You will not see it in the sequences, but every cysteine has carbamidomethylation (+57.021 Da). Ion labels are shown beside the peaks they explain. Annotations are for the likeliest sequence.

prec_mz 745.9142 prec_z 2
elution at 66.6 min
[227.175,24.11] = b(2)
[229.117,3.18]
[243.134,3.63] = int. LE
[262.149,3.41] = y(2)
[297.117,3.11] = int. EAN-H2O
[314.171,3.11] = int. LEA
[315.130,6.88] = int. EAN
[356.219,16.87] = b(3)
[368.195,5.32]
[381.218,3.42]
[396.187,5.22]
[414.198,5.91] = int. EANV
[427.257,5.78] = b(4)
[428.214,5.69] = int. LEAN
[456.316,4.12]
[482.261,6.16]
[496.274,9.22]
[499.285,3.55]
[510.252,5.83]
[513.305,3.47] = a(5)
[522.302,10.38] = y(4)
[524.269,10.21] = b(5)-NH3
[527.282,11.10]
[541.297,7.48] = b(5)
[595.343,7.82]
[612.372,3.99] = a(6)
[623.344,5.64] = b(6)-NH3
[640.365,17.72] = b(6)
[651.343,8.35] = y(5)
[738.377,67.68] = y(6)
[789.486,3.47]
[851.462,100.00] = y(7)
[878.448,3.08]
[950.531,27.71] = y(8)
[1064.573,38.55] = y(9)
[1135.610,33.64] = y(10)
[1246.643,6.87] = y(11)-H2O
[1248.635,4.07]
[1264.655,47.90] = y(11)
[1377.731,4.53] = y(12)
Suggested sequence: ILEANVISEFLSR (high, 99%)
Modifications: none; Calculated mass: 1489.8140 Da; Precursor error: -0.1 ppm; Share of listed intensity explained: 86%; Cleavages seen: 10 of 12; Precursor neutral mass: 1489.814 Da; Order not shown by the fragments: F10-L11, S12-R13

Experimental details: Derived from Arabidopsis thaliana. Sample details: extract: IgG bead affinity purification, in-gel tryptic digest. Proteolysis was carried out with trypsin. The peptides were measured on maXis.